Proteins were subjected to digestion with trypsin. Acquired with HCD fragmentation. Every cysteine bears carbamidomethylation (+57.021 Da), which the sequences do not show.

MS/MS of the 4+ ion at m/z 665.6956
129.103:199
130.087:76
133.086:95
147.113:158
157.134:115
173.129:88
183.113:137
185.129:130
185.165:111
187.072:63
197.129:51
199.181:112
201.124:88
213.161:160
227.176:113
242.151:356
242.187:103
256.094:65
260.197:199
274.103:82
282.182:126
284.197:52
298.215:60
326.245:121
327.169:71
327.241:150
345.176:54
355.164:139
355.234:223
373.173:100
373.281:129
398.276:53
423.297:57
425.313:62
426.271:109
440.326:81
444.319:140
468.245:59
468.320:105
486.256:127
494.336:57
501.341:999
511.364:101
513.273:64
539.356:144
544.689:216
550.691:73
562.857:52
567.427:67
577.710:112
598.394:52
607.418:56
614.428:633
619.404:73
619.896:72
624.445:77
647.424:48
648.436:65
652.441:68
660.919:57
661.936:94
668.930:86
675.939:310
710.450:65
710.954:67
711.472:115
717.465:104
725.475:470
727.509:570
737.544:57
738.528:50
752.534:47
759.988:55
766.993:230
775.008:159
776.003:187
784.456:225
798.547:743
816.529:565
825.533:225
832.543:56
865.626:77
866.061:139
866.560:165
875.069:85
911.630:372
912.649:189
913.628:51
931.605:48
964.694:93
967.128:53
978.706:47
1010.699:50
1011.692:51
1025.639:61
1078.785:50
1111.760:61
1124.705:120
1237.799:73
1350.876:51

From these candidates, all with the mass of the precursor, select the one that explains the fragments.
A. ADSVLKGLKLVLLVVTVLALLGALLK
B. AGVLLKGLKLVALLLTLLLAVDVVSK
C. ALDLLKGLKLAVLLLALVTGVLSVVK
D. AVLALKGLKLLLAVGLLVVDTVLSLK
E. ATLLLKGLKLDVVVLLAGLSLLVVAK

Choice A (ADSVLKGLKLVLLVVTVLALLGALLK).

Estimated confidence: confident
Peak identities: 147.113 -> y1, 260.197 -> y2, 373.281 -> y3, 444.319 -> y4, 501.341 -> y5, 614.428 -> y6, 727.509 -> y7, 798.547 -> y8, 911.630 -> y9, 1010.699 -> y10, 187.072 -> b2, 274.103 -> b3, 373.173 -> b4, 486.256 -> b5, 784.456 -> b8, 1025.639 -> b10, 1124.705 -> b11, 562.857 -> b11(2+), 1237.799 -> b12, 619.404 -> b12(2+), 1350.876 -> b13, 675.939 -> b13(2+), 725.475 -> b14(2+), 775.008 -> b15(2+), 825.533 -> b16(2+), 550.691 -> b16(3+), 875.069 -> b17(2+), 931.605 -> b18(2+), 967.128 -> b19(2+), 129.103 -> y1-H2O, 130.087 -> y1-NH3, 242.187 -> y2-H2O, 256.094 -> b3-H2O, 355.164 -> b4-H2O, 468.245 -> b5-H2O, 816.529 -> b16-H2O(2+), 866.061 -> b17-H2O(2+), 866.560 -> b17-NH3(2+), 345.176 -> a4, 157.134 -> internal LA-CO, 173.129 -> internal VT-CO, 183.113 -> internal VT-H2O, 185.129 -> internal LA, 185.165 -> internal VL-CO, 199.181 -> internal LL-CO, 201.124 -> internal VT, 213.161 -> internal VL, 227.176 -> internal LL, 242.151 -> internal LGA, 284.197 -> internal VLA, 298.215 -> internal LAL, 326.245 -> internal LVL, 355.234 -> internal ALLG, 398.276 -> internal VLKG, 425.313 -> internal VLLV